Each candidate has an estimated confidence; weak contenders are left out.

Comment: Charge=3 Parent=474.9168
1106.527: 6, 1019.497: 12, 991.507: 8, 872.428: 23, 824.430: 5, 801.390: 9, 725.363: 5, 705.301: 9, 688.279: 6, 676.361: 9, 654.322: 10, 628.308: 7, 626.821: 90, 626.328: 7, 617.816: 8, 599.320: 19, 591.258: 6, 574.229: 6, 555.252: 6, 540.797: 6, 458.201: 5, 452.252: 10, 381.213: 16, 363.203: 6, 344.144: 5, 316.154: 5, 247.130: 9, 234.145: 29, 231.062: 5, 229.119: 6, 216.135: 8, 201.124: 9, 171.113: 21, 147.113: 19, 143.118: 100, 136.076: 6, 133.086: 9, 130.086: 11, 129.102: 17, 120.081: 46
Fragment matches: imm F at 120.081; y1-H2O at 129.102; y1-NH3 at 130.086; a2 at 143.118; y1 at 147.113; b2 at 171.113; y2-H2O at 216.135; y2 at 234.145; y3-H2O at 363.203; y3 at 381.213; y4 at 452.252; internal GDRE at 458.201; y9^2 at 540.797; y5 at 599.320; y11-H2O^2 at 617.816; y11^2 at 626.821; b6 at 628.308; y12^2 at 676.361; b7 at 725.363; b8 at 824.430
Possible identities:
* AVGDREPVFAFSK - 0.99
Calculated mass: 1421.7303 Da
Mass error: -1.2 ppm
Backbone bonds with an ion: 10 of 12
From protein: DNA, SC003 (AO090003000638, Q2UKW9)
Neutral mass: 1421.729 Da
Stretches of unproven order: G3-D4, R5-E6

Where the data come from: Species listed for the study: Lathyrus oleraceus and Aspergillus oryzae RIB40. Recorded for this sample: material: aqueous extract of colonized pea; time: 7 days; medium: whole yellow pea (solid-state fermentation). The digestion used trypsin. Mass spectrometer used: Orbitrap Exploris 480.